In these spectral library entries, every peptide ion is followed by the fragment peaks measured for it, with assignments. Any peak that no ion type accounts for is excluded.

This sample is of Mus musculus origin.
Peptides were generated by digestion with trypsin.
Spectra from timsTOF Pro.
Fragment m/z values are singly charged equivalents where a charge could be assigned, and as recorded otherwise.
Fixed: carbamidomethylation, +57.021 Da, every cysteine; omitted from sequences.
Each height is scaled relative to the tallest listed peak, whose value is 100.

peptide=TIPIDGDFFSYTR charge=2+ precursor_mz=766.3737
276.16 = 1 [y2]
326.17 = 6 [internal PID]
383.19 = 3 [internal PIDG]
439.23 = 2 [y3]
498.22 = 7 [internal PIDGD]
526.26 = 9 [y4]
645.29 = 4 [internal PIDGDF]
673.33 = 15 [y5]
820.40 = 21 [y6]
935.42 = 7 [y7]
992.44 = 26 [y8]
1089.46 = 3 [y9-18]
1107.47 = 57 [y9]
1220.56 = 19 [y10]
1299.60 = 5 [y11-18]
1317.61 = 100 [y11]
Certainty: almost certain, 99%